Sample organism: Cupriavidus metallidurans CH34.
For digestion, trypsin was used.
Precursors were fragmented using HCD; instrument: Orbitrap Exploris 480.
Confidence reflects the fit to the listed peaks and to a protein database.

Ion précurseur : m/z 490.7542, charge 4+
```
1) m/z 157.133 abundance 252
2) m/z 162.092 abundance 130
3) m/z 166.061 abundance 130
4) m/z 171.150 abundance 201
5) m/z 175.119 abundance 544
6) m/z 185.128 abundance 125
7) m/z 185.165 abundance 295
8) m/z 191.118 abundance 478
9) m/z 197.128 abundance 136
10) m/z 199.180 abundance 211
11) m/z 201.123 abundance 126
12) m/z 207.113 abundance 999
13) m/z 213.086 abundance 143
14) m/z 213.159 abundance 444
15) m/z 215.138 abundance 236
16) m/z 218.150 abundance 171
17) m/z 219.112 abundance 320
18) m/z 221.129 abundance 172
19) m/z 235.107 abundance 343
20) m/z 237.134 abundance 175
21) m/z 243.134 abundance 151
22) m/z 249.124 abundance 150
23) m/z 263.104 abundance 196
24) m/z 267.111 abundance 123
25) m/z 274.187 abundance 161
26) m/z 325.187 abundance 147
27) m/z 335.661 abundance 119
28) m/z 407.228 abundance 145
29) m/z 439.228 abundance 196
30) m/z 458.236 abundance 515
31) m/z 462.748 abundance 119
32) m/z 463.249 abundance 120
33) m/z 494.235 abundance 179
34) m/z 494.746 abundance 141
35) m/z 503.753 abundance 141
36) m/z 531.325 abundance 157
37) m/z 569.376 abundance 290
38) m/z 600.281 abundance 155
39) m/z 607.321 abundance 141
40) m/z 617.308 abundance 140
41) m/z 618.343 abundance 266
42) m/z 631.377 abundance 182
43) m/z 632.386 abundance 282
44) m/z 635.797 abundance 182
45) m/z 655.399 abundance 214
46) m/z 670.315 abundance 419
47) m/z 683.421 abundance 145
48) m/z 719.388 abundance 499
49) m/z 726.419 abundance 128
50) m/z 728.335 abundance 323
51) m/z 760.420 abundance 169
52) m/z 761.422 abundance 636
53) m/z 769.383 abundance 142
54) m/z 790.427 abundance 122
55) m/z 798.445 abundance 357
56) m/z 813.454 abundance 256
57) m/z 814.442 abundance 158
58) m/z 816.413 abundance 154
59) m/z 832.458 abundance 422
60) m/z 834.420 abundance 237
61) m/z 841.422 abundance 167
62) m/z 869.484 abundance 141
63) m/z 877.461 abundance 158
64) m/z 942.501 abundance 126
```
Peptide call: SFVHEQLLESATM(+15.99)RPAK, 99%
Chemical formula: C85H138N24O27S
Bonds covered: 10 of 16
Protein: Type III secretion system flagellar brake protein YcgR PilZN domain-containing protein (Rmet_4508, Q1LEQ3)
Position in protein: 270-286
Taxon: Cupriavidus metallidurans
Neutral mass: 1958.988 Da
Fragment assignments:
```
1) m/z 157.133 abundance 252 ann n/a
2) m/z 162.092 abundance 130 ann n/a
3) m/z 166.061 abundance 130 ann n/a
4) m/z 171.150 abundance 201 ann n/a
5) m/z 175.119 abundance 544 ann n/a
6) m/z 185.128 abundance 125 ann n/a
7) m/z 185.165 abundance 295 ann n/a
8) m/z 191.118 abundance 478 ann n/a
9) m/z 197.128 abundance 136 ann n/a
10) m/z 199.180 abundance 211 ann n/a
11) m/z 201.123 abundance 126 ann y2-NH3
12) m/z 207.113 abundance 999 ann a2
13) m/z 213.086 abundance 143 ann n/a
14) m/z 213.159 abundance 444 ann n/a
15) m/z 215.138 abundance 236 ann n/a
16) m/z 218.150 abundance 171 ann y2
17) m/z 219.112 abundance 320 ann n/a
18) m/z 221.129 abundance 172 ann n/a
19) m/z 235.107 abundance 343 ann b2
20) m/z 237.134 abundance 175 ann n/a
21) m/z 243.134 abundance 151 ann n/a
22) m/z 249.124 abundance 150 ann n/a
23) m/z 263.104 abundance 196 ann n/a
24) m/z 267.111 abundance 123 ann n/a
25) m/z 274.187 abundance 161 ann n/a
26) m/z 325.187 abundance 147 ann n/a
27) m/z 335.661 abundance 119 ann n/a
28) m/z 407.228 abundance 145 ann n/a
29) m/z 439.228 abundance 196 ann y8++
30) m/z 458.236 abundance 515 ann n/a
31) m/z 462.748 abundance 119 ann n/a
32) m/z 463.249 abundance 120 ann n/a
33) m/z 494.235 abundance 179 ann internal-VHEQ
34) m/z 494.746 abundance 141 ann y9-H2O++
35) m/z 503.753 abundance 141 ann y9++
36) m/z 531.325 abundance 157 ann n/a
37) m/z 569.376 abundance 290 ann n/a
38) m/z 600.281 abundance 155 ann b5
39) m/z 607.321 abundance 141 ann n/a
40) m/z 617.308 abundance 140 ann n/a
41) m/z 618.343 abundance 266 ann y5
42) m/z 631.377 abundance 182 ann n/a
43) m/z 632.386 abundance 282 ann n/a
44) m/z 635.797 abundance 182 ann n/a
45) m/z 655.399 abundance 214 ann n/a
46) m/z 670.315 abundance 419 ann n/a
47) m/z 683.421 abundance 145 ann n/a
48) m/z 719.388 abundance 499 ann y6
49) m/z 726.419 abundance 128 ann n/a
50) m/z 728.335 abundance 323 ann b6
51) m/z 760.420 abundance 169 ann n/a
52) m/z 761.422 abundance 636 ann n/a
53) m/z 769.383 abundance 142 ann n/a
54) m/z 790.427 abundance 122 ann y7
55) m/z 798.445 abundance 357 ann n/a
56) m/z 813.454 abundance 256 ann y8-CH4SO
57) m/z 814.442 abundance 158 ann n/a
58) m/z 816.413 abundance 154 ann n/a
59) m/z 832.458 abundance 422 ann n/a
60) m/z 834.420 abundance 237 ann n/a
61) m/z 841.422 abundance 167 ann b7
62) m/z 869.484 abundance 141 ann n/a
63) m/z 877.461 abundance 158 ann y8
64) m/z 942.501 abundance 126 ann y9-CH4SO
```